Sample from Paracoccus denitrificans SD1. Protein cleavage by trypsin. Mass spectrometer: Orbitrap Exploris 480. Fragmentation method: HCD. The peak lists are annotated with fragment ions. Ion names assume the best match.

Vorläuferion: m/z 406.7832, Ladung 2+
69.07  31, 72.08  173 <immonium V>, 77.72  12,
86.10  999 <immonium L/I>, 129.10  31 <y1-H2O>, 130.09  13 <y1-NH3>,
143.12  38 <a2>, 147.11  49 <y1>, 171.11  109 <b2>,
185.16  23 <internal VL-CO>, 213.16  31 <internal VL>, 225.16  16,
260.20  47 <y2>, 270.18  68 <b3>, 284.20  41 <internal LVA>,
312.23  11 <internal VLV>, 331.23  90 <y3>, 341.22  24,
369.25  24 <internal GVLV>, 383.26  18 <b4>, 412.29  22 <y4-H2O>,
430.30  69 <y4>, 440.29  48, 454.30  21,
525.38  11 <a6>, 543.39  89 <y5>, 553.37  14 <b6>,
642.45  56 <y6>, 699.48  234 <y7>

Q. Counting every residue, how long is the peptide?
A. Residues: 8.

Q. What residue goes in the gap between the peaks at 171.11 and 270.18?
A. The gap is 99.07, which matches valine (V), residue mass 99.07.

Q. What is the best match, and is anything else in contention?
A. IGVLVALK
Confidence: 99%

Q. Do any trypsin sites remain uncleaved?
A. No missed sites.

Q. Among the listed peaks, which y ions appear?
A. y1, y2, y3, y4, y5, y6 and y7.